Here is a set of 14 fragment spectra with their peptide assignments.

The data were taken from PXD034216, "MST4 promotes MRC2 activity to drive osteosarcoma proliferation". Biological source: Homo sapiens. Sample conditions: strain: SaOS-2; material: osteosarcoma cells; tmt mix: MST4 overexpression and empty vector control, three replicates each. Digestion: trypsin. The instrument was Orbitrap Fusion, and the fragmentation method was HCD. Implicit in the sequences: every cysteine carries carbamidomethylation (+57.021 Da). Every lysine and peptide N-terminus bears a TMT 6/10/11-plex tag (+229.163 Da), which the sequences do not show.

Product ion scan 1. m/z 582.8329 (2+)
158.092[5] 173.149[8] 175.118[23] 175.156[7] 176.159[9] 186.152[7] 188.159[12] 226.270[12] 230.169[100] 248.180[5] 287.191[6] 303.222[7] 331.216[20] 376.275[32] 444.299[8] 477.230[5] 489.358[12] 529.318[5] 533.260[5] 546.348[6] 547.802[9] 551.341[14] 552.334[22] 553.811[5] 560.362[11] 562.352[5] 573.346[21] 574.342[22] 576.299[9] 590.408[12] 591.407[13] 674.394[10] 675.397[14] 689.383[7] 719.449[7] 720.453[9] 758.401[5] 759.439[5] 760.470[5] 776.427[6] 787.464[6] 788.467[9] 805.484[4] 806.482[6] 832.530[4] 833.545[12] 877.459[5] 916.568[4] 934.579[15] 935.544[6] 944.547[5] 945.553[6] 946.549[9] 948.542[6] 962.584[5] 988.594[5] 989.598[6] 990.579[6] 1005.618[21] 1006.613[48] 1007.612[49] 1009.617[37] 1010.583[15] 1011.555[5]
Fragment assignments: 158.09 = y1-NH3; 175.12 = y1; 230.17 = tag ion; 477.23 = b2; 576.30 = b3; 689.38 = b4; 758.40 = b5-H2O; 877.46 = b6
Interpretation: CSVLSTLR (0.90)
Theoretical neutral mass: 1163.6535 Da
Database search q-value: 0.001
Precursor neutral mass: 1163.651 Da
Order not fixed by the main ion series: C1-S2, S5-T6

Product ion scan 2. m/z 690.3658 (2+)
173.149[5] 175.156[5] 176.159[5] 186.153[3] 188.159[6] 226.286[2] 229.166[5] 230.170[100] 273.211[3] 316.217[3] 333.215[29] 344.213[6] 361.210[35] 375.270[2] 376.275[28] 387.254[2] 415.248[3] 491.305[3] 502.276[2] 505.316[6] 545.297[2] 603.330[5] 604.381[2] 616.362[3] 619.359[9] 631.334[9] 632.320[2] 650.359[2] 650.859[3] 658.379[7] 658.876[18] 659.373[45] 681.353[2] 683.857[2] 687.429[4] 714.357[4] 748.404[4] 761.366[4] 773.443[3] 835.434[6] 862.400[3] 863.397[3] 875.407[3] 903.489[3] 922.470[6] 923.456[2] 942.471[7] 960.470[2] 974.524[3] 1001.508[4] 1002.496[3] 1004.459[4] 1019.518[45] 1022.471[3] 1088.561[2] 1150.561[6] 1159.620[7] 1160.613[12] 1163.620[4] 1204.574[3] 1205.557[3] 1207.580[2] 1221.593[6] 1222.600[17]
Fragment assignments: 230.17 = tag ion; 333.22 = a1; 361.21 = b1; 376.28 = y1; 505.32 = y2; 545.30 = b3; 619.36 = y3; 632.32 = b4; 681.35 = precursor-H2O++; 748.40 = y4; 761.37 = b5; 835.43 = y5; 875.41 = b6; 922.47 = y6; 1001.51 = y7-H2O; 1002.50 = y7-NH3; 1004.46 = b7; 1019.52 = y7
Interpretation: MPSSENEK (0.99)
Theoretical neutral mass: 1378.7168 Da
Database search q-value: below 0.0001
Precursor neutral mass: 1378.717 Da
Order not fixed by the main ion series: none

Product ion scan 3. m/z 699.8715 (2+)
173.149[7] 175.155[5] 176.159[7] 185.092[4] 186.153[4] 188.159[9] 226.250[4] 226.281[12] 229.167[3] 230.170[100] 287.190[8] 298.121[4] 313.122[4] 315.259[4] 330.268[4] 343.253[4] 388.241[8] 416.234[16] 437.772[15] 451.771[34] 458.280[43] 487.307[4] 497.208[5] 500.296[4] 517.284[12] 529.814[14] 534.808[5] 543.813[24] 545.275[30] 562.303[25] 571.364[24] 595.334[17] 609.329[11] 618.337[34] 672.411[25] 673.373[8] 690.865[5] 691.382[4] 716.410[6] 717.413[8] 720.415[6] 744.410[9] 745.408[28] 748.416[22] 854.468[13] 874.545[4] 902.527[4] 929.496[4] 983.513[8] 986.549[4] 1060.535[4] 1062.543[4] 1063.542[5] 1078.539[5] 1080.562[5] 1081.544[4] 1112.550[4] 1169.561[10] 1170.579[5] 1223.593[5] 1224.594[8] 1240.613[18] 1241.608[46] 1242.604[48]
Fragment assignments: 230.17 = tag ion; 287.19 = b1; 313.12 = y2; 388.24 = a2; 416.23 = b2; 451.77 = b4++; 497.21 = y4; 500.30 = b5++; 517.28 = a3; 534.81 = b6-H2O++; 543.81 = b6++; 545.28 = b3; 609.33 = b7++; 690.87 = precursor-H2O++; 854.47 = y5; 874.55 = a4; 902.53 = b4; 983.51 = y6; 1112.55 = y7
Interpretation: GEEKPSMY (0.99)
Theoretical neutral mass: 1397.7266 Da
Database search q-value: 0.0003
Precursor neutral mass: 1397.728 Da
Order not fixed by the main ion series: none

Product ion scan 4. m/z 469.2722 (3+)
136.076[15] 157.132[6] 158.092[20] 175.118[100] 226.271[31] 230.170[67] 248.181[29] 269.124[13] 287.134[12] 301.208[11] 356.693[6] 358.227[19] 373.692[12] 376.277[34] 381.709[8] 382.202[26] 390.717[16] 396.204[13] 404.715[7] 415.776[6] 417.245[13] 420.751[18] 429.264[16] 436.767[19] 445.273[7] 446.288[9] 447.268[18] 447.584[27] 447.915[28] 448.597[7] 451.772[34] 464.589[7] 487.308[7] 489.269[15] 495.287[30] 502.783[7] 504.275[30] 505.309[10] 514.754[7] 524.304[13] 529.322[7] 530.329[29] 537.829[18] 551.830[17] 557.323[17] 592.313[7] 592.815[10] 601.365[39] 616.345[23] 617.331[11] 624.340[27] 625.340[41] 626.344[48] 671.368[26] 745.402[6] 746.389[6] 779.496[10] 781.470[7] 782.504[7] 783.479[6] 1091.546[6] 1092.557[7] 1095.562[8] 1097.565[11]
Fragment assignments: 158.09 = y1-NH3; 175.12 = y1; 230.17 = tag ion; 287.13 = y2-NH3; 417.25 = y3; 451.77 = b4++; 495.29 = b5++; 504.28 = y4; 524.30 = y7++; 551.83 = b6++; 616.35 = b7++
Interpretation: EKADSIER (0.95)
Theoretical neutral mass: 1404.7978 Da
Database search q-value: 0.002
Precursor neutral mass: 1404.795 Da
Order not fixed by the main ion series: K2-D4

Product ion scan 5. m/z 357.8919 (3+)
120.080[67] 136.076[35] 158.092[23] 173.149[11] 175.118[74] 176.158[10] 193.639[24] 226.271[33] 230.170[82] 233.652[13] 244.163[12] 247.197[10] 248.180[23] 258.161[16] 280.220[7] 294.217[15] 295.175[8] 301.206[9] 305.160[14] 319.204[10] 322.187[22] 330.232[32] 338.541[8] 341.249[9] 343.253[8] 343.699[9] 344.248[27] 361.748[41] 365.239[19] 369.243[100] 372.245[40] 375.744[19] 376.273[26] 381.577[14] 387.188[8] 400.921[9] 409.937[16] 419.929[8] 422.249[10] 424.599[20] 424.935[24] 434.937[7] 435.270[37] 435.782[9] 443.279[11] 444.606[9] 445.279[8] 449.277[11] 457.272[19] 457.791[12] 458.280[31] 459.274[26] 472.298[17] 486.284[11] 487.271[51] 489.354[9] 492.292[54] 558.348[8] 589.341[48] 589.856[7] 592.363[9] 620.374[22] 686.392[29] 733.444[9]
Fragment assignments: 120.08 = imm(F); 158.09 = y1-NH3; 175.12 = y1; 193.64 = b1++; 230.17 = tag ion; 233.65 = b2-NH3++; 295.18 = y5++; 305.16 = y2-NH3; 319.20 = b4++; 322.19 = y2; 343.70 = y6++; 375.74 = b5++; 435.27 = y3; 449.28 = b6++; 492.29 = y4; 589.34 = y5; 620.37 = b4-NH3; 686.39 = y6
Interpretation: RPPGLFR (0.99)
Theoretical neutral mass: 1070.6552 Da
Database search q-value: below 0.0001
Precursor neutral mass: 1070.654 Da
Order not fixed by the main ion series: none

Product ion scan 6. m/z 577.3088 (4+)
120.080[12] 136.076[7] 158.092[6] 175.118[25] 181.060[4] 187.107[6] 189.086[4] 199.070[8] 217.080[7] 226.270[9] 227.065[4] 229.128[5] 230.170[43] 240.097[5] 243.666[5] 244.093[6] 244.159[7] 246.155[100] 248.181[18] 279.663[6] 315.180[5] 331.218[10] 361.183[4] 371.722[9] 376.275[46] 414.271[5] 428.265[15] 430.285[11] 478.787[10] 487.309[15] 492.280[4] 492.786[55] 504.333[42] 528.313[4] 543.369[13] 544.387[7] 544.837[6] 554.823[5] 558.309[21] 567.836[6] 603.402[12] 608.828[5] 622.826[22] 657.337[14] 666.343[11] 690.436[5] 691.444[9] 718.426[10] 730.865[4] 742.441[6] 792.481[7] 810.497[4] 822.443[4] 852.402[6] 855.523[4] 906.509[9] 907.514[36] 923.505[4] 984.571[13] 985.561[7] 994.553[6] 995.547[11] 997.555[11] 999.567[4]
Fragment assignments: 189.09 = int(ES-CO); 199.07 = int(ES-H2O); 217.08 = int(ES); 230.17 = tag ion; 244.09 = int(QD); 244.16 = y2-NH3++; 279.66 = b3++; 315.18 = b4++; 371.72 = b5++; 376.28 = y1; 428.27 = b6++; 487.31 = y2-NH3; 492.79 = b7++; 504.33 = y2; 603.40 = y3; 622.83 = b9++; 657.34 = b10-H2O++; 666.34 = b10++; 718.43 = y4; 730.87 = b11++; 742.44 = b5; 852.40 = b13++; 855.52 = b6; 984.57 = b7
Interpretation: RGDALIEMESEQDVQK (0.99)
Theoretical neutral mass: 2305.1990 Da
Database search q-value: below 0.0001
Precursor neutral mass: 2305.206 Da
Order not fixed by the main ion series: R1-D3, M8-E9

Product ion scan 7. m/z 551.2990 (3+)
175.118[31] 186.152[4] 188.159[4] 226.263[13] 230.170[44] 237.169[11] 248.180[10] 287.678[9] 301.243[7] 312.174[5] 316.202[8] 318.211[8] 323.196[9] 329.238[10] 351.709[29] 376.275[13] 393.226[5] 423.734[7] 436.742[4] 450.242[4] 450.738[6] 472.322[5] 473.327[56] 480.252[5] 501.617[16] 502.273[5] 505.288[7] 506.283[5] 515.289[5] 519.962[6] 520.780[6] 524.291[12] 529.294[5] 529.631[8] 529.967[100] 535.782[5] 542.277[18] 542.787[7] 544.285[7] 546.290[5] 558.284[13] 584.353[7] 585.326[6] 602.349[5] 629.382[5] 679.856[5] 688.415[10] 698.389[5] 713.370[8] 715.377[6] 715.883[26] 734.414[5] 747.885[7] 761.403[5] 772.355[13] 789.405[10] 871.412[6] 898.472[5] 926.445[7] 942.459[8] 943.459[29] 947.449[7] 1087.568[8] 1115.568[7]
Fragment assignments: 230.17 = tag ion; 237.17 = y2++; 376.28 = y1; 473.33 = y2; 529.97 = precursor-CH4SO+++; 584.35 = y3-NH3; 585.33 = b3-NH3; 602.35 = b3; 688.42 = y4; 713.37 = b4-NH3; 947.45 = b6-NH3; 1115.57 = b8-CH4SO
Interpretation: SREQM[Oxidation]SSQPK (0.90)
Theoretical neutral mass: 1650.8765 Da
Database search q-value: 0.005
Precursor neutral mass: 1650.875 Da
Order not fixed by the main ion series: S1-E3, Q4-S6, S7-Q8

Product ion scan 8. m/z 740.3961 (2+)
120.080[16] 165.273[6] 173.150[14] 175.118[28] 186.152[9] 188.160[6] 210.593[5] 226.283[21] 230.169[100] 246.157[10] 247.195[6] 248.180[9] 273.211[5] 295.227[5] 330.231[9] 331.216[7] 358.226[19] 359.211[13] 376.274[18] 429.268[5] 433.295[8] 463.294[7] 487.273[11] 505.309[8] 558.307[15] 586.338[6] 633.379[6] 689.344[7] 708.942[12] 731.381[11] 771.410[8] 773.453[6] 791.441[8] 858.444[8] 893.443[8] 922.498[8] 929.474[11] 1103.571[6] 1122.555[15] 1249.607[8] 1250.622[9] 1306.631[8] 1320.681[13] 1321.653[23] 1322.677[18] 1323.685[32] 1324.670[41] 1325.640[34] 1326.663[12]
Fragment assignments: 230.17 = tag ion; 330.23 = a1; 358.23 = b1; 376.27 = y1; 429.27 = b2; 505.31 = y2; 558.31 = b3; 633.38 = y3; 689.34 = b4; 731.38 = precursor-H2O++; 791.44 = y5; 922.50 = y6; 1122.56 = y8
Interpretation: QAEMGTQEK (0.99)
Theoretical neutral mass: 1478.7805 Da
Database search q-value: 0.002
Precursor neutral mass: 1478.778 Da
Order not fixed by the main ion series: G5-T6

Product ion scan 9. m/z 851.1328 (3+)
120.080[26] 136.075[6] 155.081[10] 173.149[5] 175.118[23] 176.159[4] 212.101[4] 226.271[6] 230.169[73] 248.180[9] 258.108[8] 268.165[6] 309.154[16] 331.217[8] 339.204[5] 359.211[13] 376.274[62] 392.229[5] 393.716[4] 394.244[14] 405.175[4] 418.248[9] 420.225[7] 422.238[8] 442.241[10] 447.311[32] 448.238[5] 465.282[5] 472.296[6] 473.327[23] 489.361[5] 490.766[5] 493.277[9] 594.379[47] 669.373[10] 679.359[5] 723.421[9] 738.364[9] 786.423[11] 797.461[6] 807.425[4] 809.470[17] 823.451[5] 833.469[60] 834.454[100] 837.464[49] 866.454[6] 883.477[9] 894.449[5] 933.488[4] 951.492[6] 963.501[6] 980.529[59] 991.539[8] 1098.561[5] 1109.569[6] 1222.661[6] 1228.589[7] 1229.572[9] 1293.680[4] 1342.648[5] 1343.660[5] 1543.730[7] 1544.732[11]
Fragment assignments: 175.12 = y1; 212.10 = int(GPG); 230.17 = tag ion; 268.17 = int(PGL); 309.15 = int(PGPG); 331.22 = b1; 339.20 = int(PGLA); 393.72 = y7++; 418.25 = b2; 420.23 = int(PPGPA); 422.24 = int(PGPGL); 442.24 = y8++; 490.77 = y9++; 493.28 = int(PGPGLA); 669.37 = b5; 786.42 = y7; 809.47 = a7; 837.46 = b7; 866.45 = y8-NH3; 883.48 = y8; 933.49 = y19-NH3++; 963.50 = y9-NH3; 980.53 = y9; 991.54 = b9; 1109.57 = y10; 1222.66 = y11; 1293.68 = y12
Interpretation: TSPPGPAPGPGLALEPPPGLASWR (0.99)
Theoretical neutral mass: 2550.3797 Da
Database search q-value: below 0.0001
Precursor neutral mass: 2550.377 Da
Order not fixed by the main ion series: P3-G5, P6-A7, P8-G9, P10-L12, P18-W23

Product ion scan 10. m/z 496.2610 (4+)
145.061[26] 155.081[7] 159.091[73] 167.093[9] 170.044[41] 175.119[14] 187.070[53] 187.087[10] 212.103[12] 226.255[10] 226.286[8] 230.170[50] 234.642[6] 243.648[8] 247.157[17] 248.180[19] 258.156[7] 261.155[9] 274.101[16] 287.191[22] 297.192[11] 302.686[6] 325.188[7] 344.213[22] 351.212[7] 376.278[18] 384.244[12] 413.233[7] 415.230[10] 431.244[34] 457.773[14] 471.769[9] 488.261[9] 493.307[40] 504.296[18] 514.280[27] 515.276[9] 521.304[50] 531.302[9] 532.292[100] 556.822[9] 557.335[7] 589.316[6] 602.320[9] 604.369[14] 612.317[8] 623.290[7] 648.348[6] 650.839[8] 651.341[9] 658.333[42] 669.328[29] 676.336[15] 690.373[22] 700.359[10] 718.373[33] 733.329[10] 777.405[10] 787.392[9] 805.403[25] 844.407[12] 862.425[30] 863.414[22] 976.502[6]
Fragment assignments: 175.12 = y1; 230.17 = tag ion; 258.16 = y2-CH4SO; 261.16 = b3++; 287.19 = b1; 384.24 = b2; 415.23 = b7++; 471.77 = b8++; 493.31 = a3; 521.30 = b3; 556.82 = b10++; 669.33 = y6-CH4SO; 733.33 = y6; 863.41 = y8-CH4SO; 976.50 = y9-CH4SO
Interpretation: GPHPPGGLLGHGPQEM[Oxidation]R (0.99)
Theoretical neutral mass: 1981.0155 Da
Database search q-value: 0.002
Precursor neutral mass: 1981.015 Da
Order not fixed by the main ion series: P4-G7, L9-G10, G12-M16

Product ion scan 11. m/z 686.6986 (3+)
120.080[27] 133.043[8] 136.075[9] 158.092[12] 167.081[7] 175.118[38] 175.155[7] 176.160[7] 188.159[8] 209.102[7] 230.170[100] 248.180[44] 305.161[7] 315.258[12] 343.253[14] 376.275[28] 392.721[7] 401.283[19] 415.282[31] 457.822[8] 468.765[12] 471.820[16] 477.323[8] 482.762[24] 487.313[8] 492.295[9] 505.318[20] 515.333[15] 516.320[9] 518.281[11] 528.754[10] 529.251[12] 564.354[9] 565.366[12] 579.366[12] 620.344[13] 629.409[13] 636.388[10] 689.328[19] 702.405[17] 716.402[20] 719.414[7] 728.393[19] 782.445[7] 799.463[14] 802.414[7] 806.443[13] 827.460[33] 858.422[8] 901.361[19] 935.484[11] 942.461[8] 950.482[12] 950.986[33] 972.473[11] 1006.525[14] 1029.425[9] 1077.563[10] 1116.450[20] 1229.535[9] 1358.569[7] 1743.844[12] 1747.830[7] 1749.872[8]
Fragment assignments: 120.08 = imm(F); 133.04 = imm(C(cam)); 158.09 = y1-NH3; 175.12 = y1; 230.17 = tag ion; 305.16 = y2-NH3; 315.26 = a1; 343.25 = b1; 415.28 = b3++; 471.82 = b4++; 515.33 = b5++; 579.37 = b6++; 636.39 = b8++; 716.40 = b9++; 858.42 = y13++; 901.36 = y8; 1029.43 = y9; 1116.45 = y10; 1229.54 = y11; 1358.57 = y12
Interpretation: IKELSQGGCMSSFR (0.99)
Theoretical neutral mass: 2057.0804 Da
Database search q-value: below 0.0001
Precursor neutral mass: 2057.074 Da
Order not fixed by the main ion series: M10-F13

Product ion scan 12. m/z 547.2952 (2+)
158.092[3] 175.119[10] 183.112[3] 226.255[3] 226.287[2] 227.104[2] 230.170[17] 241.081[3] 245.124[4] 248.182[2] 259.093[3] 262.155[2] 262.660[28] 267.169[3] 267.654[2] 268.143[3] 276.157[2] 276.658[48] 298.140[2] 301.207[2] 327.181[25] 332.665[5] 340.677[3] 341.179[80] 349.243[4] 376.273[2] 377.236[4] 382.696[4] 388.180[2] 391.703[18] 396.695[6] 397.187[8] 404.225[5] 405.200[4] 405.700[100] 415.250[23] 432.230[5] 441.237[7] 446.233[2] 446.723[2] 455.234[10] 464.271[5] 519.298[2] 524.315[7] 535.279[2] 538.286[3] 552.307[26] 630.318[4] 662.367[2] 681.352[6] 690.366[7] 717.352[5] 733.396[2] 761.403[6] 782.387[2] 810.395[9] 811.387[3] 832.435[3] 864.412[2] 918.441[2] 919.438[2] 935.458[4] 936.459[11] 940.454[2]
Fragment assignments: 158.09 = y1-NH3; 175.12 = y1; 230.17 = tag ion; 245.12 = y2-NH3; 349.24 = a1; 377.24 = b1; 404.23 = y4; 464.27 = b2; 538.29 = precursor-H2O++; 630.32 = y6; 662.37 = a4; 690.37 = b4; 717.35 = y7; 761.40 = b5; 832.44 = b6
Interpretation: FSPEAASR (0.90)
Theoretical neutral mass: 1092.5767 Da
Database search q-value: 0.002
Precursor neutral mass: 1092.576 Da
Order not fixed by the main ion series: P3-E4

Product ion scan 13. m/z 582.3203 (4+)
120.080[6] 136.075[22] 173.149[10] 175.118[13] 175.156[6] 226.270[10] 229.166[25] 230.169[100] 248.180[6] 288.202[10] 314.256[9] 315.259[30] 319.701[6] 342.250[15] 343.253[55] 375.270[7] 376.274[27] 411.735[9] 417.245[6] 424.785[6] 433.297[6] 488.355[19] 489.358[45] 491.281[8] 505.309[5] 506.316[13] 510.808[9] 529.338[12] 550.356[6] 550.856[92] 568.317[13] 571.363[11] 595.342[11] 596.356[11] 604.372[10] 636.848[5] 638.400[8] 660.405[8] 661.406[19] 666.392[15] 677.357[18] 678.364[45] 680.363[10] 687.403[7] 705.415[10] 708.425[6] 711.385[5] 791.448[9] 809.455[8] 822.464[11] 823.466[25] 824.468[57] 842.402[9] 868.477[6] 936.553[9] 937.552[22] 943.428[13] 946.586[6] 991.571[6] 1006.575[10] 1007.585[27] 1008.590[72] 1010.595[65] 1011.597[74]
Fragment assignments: 120.08 = imm(F); 136.08 = imm(Y); 230.17 = tag ion; 376.27 = y1; 424.79 = y3++; 491.28 = b2; 510.81 = y5++; 568.32 = y6++; 604.37 = b3; 636.85 = y7++; 680.36 = y8++; 687.40 = b4-H2O; 705.42 = b4; 868.48 = b5
Interpretation: FNLTYVSHDGDDKK (0.90)
Theoretical neutral mass: 2325.2573 Da
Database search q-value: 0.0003
Precursor neutral mass: 2325.252 Da
Order not fixed by the main ion series: F1-N2, G10-D11, D12-K13

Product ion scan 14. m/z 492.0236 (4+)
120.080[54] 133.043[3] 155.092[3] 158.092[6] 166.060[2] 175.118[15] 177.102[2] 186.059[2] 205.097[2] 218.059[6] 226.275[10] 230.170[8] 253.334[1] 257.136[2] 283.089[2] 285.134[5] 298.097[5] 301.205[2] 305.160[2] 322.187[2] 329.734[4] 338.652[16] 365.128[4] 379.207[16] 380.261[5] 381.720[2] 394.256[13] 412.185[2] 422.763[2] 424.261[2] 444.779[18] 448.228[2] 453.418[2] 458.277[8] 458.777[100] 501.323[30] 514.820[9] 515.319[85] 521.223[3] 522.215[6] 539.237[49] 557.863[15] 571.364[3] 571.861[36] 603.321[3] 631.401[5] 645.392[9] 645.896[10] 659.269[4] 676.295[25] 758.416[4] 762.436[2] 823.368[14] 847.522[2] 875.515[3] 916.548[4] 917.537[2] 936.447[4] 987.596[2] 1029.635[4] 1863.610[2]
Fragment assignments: 120.08 = imm(F); 133.04 = imm(C(cam)); 158.09 = y1-NH3; 175.12 = y1; 177.10 = int(GF-CO); 205.10 = int(GF); 218.06 = int(CG); 230.17 = tag ion; 257.14 = int(FH-CO); 285.13 = int(FH); 298.10 = int(HC); 301.21 = b1; 305.16 = y2-NH3; 322.19 = y2; 329.73 = b2++; 338.65 = y5++; 365.13 = int(CGF); 379.21 = y3; 394.26 = b3++; 412.19 = y6++; 458.78 = b4++; 515.32 = b5++; 521.22 = y4-H2O; 522.22 = y4-NH3; 539.24 = y4; 571.86 = b6++; 645.39 = b7++; 645.90 = b7++ iso1; 659.27 = y5-NH3; 676.30 = y5; 823.37 = y6; 916.55 = b4; 936.45 = y7; 1029.64 = b5
Interpretation: AKEELIFHCGFR (0.99)
Theoretical neutral mass: 1964.0708 Da
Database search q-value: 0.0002
Precursor neutral mass: 1964.065 Da
Order not fixed by the main ion series: none